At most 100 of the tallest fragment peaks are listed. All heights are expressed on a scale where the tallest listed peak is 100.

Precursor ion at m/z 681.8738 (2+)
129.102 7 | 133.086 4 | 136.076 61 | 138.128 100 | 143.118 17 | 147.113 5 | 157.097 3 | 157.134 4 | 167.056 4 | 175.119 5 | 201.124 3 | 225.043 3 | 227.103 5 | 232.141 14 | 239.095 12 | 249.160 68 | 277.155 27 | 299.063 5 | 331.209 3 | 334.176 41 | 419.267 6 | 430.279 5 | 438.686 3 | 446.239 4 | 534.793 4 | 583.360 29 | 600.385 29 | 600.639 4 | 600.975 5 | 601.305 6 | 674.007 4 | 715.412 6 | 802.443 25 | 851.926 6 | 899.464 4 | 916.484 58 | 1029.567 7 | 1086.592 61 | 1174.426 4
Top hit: YLGINSDGLVVGR - 99%
Formula: C60H99N17O19; Error: +2.0 ppm; Cleavages seen: 10 of 12; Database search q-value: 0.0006; Protein match: Protein FRG1 (FRG1, Q14331); Position in protein: 116-128; Order not fixed by the main ion series: Y1-L2, G8-L9
Assignments:
internal VG-CO	129.102
immonium Y	136.076
internal VG	157.097
y1	175.119
y2	232.141
a2	249.160
b2	277.155
y3	331.209
b3	334.176
y4	430.279
y11-H2O²⁺	534.793
y6-NH3	583.360
y6	600.385
y7	715.412
y8	802.443
y9-NH3	899.464
y9	916.484
y10	1029.567
y11	1086.592

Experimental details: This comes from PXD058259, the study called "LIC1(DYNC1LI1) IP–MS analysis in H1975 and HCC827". Sampled organism(s): Homo sapiens. Sample details: strain: HCC827; material: cell lysate immunoprecipitate; extract: anti-V5 immunoprecipitation, in-gel digest. Digestion was done with trypsin. Note that fragmentation was by HCD.